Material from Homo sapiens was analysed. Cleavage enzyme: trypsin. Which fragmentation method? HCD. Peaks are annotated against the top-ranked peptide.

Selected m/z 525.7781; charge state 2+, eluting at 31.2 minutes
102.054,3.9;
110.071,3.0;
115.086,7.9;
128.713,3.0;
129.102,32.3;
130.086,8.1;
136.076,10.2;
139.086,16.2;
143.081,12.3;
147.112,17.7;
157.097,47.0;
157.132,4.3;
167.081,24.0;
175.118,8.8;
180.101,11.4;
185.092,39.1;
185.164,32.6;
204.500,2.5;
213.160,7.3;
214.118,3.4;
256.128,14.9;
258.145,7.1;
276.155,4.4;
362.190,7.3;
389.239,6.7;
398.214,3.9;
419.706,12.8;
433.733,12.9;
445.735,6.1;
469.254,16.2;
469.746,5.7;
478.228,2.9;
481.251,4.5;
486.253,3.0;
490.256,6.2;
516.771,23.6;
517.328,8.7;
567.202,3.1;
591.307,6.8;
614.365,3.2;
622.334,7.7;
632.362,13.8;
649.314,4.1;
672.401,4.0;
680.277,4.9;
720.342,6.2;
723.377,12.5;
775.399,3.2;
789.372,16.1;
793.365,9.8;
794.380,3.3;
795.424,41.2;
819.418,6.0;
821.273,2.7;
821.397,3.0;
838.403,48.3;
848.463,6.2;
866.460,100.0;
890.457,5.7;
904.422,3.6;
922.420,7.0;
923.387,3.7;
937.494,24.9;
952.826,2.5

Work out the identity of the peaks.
{"102.054": "immonium E", "115.086": "int. AA-CO", "129.102": "y1-H2O", "130.086": "y1-NH3", "136.076": "immonium Y", "143.081": "int. AA", "147.112": "y1", "157.097": "a2", "167.081": "b2-H2O", "185.092": "b2", "256.128": "b3", "258.145": "y2-H2O", "276.155": "y2", "389.239": "y3", "398.214": "y6++", "433.733": "y7++", "469.254": "y8++", "478.228": "int. AYDK", "486.253": "int. DKLE", "516.771": "precursor-H2O++", "517.328": "y4", "632.362": "y5", "775.399": "b7", "795.424": "y6", "866.460": "y7", "937.494": "y8"}

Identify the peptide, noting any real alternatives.
[+42.0106]-AAAYDKLEK - high, 99%

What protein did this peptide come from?
Myosin-11 (MYH11, P35749), residues 1412 to 1420.

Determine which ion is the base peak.
m/z 866.460 is due to y7, that is, the last 7 residues (AYDKLEK), charge 1+.